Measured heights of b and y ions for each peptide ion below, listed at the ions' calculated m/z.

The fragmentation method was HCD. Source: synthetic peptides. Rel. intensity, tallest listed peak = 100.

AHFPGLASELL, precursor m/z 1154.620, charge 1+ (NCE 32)
> 356.172 | 100.0 [b3]
> 799.456 | 90.3 [y8]
> 209.103 | 60.4 [b2]
> 623.330 | 27.1 [b6]
> 946.524 | 20.5 [y9]
> 694.367 | 20.3 [b7]
> 910.442 | 13.7 [b9]
> 510.246 | 11.6 [b5]
> 1023.526 | 9.3 [b10]
> 245.186 | 5.3 [y2]
> 1083.583 | 4.6 [y10]
> 532.298 | 1.6 [y5]
> 132.102 | 1.2 [y1]

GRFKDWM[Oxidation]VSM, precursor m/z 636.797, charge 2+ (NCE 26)
> 518.755 | 100.0 [b8 2+]
> 562.271 | 59.3 [b9 2+]
> 604.320 | 35.3 [b5]
> 469.221 | 24.1 [b7 2+]
> 237.090 | 23.5 [y2]
> 937.435 | 17.2 [b7]
> 669.273 | 11.2 [y5]
> 790.399 | 11.2 [b6]
> 1036.503 | 10.2 [b8]
> 489.293 | 10.2 [b4]
> 336.159 | 7.9 [y3]
> 150.058 | 6.5 [y1]
> 214.130 | 4.9 [b2]
> 483.194 | 3.7 [y4]
> 1059.464 | 3.3 [y8]
> 361.198 | 2.9 [b3]
> 395.703 | 1.7 [b6 2+]

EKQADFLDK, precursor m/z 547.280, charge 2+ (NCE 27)
> 836.415 | 100.0 [y7]
> 708.356 | 76.1 [y6]
> 522.292 | 50.0 [y4]
> 482.759 | 48.1 [y8 2+]
> 262.140 | 43.8 [y2]
> 147.113 | 30.5 [y1]
> 637.319 | 29.7 [y5]
> 386.203 | 24.5 [b3]
> 375.224 | 15.7 [y3]
> 572.267 | 14.0 [b5]
> 258.145 | 13.2 [b2]
> 947.447 | 9.7 [b8]
> 832.420 | 4.1 [b7]
> 418.711 | 3.8 [y7 2+]
> 457.241 | 3.8 [b4]
> 719.336 | 1.7 [b6]
> 964.510 | 0.9 [y8]
> 319.163 | 0.3 [y5 2+]

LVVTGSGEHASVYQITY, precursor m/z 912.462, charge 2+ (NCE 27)
> 1428.712 | 100.0 [b14]
> 283.129 | 64.2 [y2]
> 213.160 | 60.6 [b2]
> 1300.653 | 59.5 [b13]
> 1137.590 | 51.5 [b12]
> 1541.796 | 32.4 [b15]
> 714.859 | 31.6 [b14 2+]
> 1038.521 | 26.6 [b11]
> 951.489 | 22.8 [b10]
> 182.081 | 15.5 [y1]
> 312.228 | 15.4 [b3]
> 821.925 | 15.4 [b16 2+]
> 1512.697 | 14.9 [y14]
> 1411.649 | 14.6 [y13]
> 650.830 | 14.3 [b13 2+]
> 413.276 | 10.7 [b4]
> 569.299 | 9.3 [b12 2+]

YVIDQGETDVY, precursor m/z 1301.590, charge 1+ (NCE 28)
> 1021.447 | 100.0 [b9]
> 263.139 | 62.8 [b2]
> 619.309 | 46.7 [b5]
> 1120.516 | 46.5 [b10]
> 805.373 | 43.6 [b7]
> 1039.458 | 26.0 [y9]
> 491.250 | 24.5 [b4]
> 676.330 | 22.8 [b6]
> 906.420 | 22.2 [b8]
> 376.223 | 19.1 [b3]
> 811.347 | 16.4 [y7]
> 926.374 | 12.1 [y8]
> 626.267 | 10.2 [y5]
> 497.224 | 5.7 [y4]

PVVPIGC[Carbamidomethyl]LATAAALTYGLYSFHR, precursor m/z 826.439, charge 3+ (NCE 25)
> 1091.559 | 100.0 [y20 2+]
> 296.197 | 53.2 [b3]
> 197.128 | 47.9 [b2]
> 879.447 | 16.7 [y7]
> 1042.510 | 11.4 [y8]
> 1143.558 | 11.3 [y9]
> 1141.094 | 9.2 [y21 2+]
> 986.491 | 7.4 [y18 2+]
> 1256.642 | 5.1 [y10]
> 546.278 | 4.7 [y4]
> 822.426 | 4.3 [y6]
> 572.283 | 4.2 [y9 2+]
> 821.423 | 3.5 [y15 2+]
> 1221.666 | 3.5 [b13]
> 521.759 | 3.5 [y8 2+]
> 1327.679 | 3.2 [y11]
> 506.334 | 2.9 [b5]
> 175.119 | 2.8 [y1]
> 1398.716 | 2.7 [y12]
> 628.825 | 2.5 [y10 2+]
> 1043.033 | 2.5 [y19 2+]
> 312.178 | 2.3 [y2]
> 957.980 | 2.2 [y17 2+]
> 1150.629 | 2.2 [b12]
> 459.246 | 1.9 [y3]
> 907.507 | 1.9 [b9]
> 723.386 | 1.8 [b7]
> 563.355 | 1.8 [b6]
> 440.227 | 1.6 [y7 2+]
> 664.343 | 1.5 [y11 2+]
> 836.470 | 1.3 [b8]
> 393.250 | 1.2 [b4]
> 785.904 | 1.1 [y14 2+]
> 1469.754 | 1.1 [y13]
> 877.965 | 1.0 [y16 2+]

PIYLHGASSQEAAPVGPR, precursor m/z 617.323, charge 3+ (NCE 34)
> 525.314 | 100.0 [y5]
> 667.389 | 46.0 [y7]
> 596.352 | 39.9 [y6]
> 796.431 | 27.4 [y8]
> 263.161 | 25.1 [y5 2+]
> 592.291 | 23.1 [b11 2+]
> 211.144 | 20.7 [b2]
> 329.193 | 20.4 [y3]
> 175.119 | 16.1 [y1]
> 428.262 | 15.0 [y4]
> 374.207 | 11.5 [b3]
> 682.339 | 10.4 [y14 2+]
> 527.769 | 9.8 [b10 2+]
> 624.350 | 8.6 [b5]
> 341.190 | 8.6 [b6 2+]
> 752.409 | 7.8 [b7]
> 376.708 | 6.3 [b7 2+]
> 839.441 | 6.1 [b8]
> 1226.612 | 5.8 [y13]
> 681.372 | 5.5 [b6]
> 1054.532 | 5.4 [b10]
> 820.413 | 5.3 [y16 2+]
> 312.679 | 5.3 [b5 2+]
> 420.224 | 5.2 [b8 2+]
> 463.740 | 5.1 [b9 2+]
> 926.473 | 4.8 [b9]
> 663.328 | 3.4 [b13 2+]
> 298.679 | 3.2 [y6 2+]
> 1098.554 | 3.2 [y11]
> 627.809 | 3.2 [b12 2+]
> 738.881 | 3.1 [y15 2+]
> 876.955 | 2.7 [y17 2+]
> 487.292 | 2.6 [b4]
> 1183.574 | 2.6 [b11]
> 272.172 | 2.4 [y2]
> 613.810 | 2.0 [y13 2+]

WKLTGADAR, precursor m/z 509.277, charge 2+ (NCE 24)
> 703.373 | 100.0 [y7]
> 590.289 | 41.0 [y6]
> 246.156 | 34.1 [y2]
> 315.182 | 27.6 [b2]
> 772.399 | 18.2 [b7]
> 416.238 | 15.1 [y8 2+]
> 428.266 | 14.8 [b3]
> 489.242 | 11.2 [y5]
> 529.313 | 2.7 [b4]
> 432.220 | 1.0 [y4]
> 175.119 | 1.0 [y1]

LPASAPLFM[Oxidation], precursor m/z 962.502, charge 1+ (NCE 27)
> 523.258 | 100.0 [y4]
> 313.122 | 17.7 [y2]
> 440.250 | 12.3 [b5]
> 594.296 | 9.2 [y5]
> 650.387 | 8.7 [b7]
> 797.456 | 7.4 [b8]
> 211.144 | 5.7 [b2]
> 537.303 | 4.0 [b6]
> 849.417 | 4.0 [y8]
> 369.213 | 3.0 [b4]
> 681.328 | 2.1 [y6]
> 282.181 | 2.0 [b3]
> 426.206 | 1.7 [y3]
> 166.053 | 1.1 [y1]
> 752.365 | 0.5 [y7]

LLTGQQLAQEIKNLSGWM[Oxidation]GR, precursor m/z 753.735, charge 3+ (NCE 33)
> 227.175 | 100.0 [b2]
> 1017.015 | 99.5 [y18 2+]
> 709.309 | 58.0 [y6]
> 753.380 | 52.3 [y13 2+]
> 966.491 | 49.6 [y17 2+]
> 936.436 | 41.0 [y8]
> 809.922 | 38.2 [y14 2+]
> 873.951 | 36.6 [y15 2+]
> 622.277 | 28.0 [y5]
> 1064.531 | 26.0 [y9]
> 822.393 | 21.1 [y7]
> 532.769 | 20.0 [y9 2+]
> 328.223 | 18.4 [b3]
> 589.311 | 13.1 [y10 2+]
> 717.862 | 12.3 [y12 2+]
> 1177.615 | 11.9 [y10]
> 937.981 | 10.4 [y16 2+]
> 232.140 | 10.3 [y2]
> 565.255 | 9.8 [y4]
> 1073.557 | 9.7 [y19 2+]
> 1306.657 | 8.6 [y11]
> 1434.716 | 8.2 [y12]
> 379.176 | 8.2 [y3]
> 653.832 | 7.7 [y11 2+]
> 1505.753 | 7.5 [y13]
> 175.119 | 6.5 [y1]
> 641.362 | 5.4 [b6]
> 513.303 | 4.1 [b5]
> 385.245 | 3.7 [b4]
> 1082.584 | 3.3 [b10]
> 1618.837 | 2.7 [y14]
> 1195.668 | 1.7 [b11]
> 775.949 | 1.6 [b14 2+]